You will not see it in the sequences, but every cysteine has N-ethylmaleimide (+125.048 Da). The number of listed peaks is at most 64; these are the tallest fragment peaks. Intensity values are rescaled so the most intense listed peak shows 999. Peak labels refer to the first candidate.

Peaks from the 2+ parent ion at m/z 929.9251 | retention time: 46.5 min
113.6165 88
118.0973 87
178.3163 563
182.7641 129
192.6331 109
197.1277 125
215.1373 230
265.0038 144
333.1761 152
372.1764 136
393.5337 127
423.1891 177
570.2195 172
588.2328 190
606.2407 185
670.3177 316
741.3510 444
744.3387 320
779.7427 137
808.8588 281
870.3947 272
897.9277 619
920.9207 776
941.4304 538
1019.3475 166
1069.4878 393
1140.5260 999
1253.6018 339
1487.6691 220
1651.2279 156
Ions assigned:
1140.5260	y_11
920.9207	precursor-H2O++
897.9277	precursor-CH4SO++
941.4304	y_9
741.3510	y_7
1069.4878	y_10
1253.6018	y_12
744.3387	y_14++
670.3177	y_6
808.8588	y_15++
870.3947	y_8
215.1373	a_2
1487.6691	y_14
588.2328	b_5-H2O
606.2407	b_5
333.1761	y_3
372.1764	b_3
Sequence: EIESM(+15.99)IAQAEAHAEADK
ID confidence: confident
Next best: none in contention
Modified residues: oxidation on M5 | Mass error: -3.1 ppm | Explained intensity: 75% | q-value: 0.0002 | Measured neutral mass: 1857.836 Da | Stretches of unproven order: E1-I2, S4-M5, H12-E14, A15-K17

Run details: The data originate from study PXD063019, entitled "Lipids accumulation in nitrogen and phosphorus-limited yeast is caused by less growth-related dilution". Organisms in this study: Yarrowia lipolytica and Rhodotorula toruloides. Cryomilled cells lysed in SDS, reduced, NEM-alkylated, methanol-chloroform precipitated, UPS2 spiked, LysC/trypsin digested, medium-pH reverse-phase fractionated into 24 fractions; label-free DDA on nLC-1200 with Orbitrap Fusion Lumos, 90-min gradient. Sample details: strain: IFO0880; material: cells; method: label-free data-dependent acquisition, Orbitrap Fusion Lumos. Digestion enzyme: trypsin. Ions fragmented via HCD.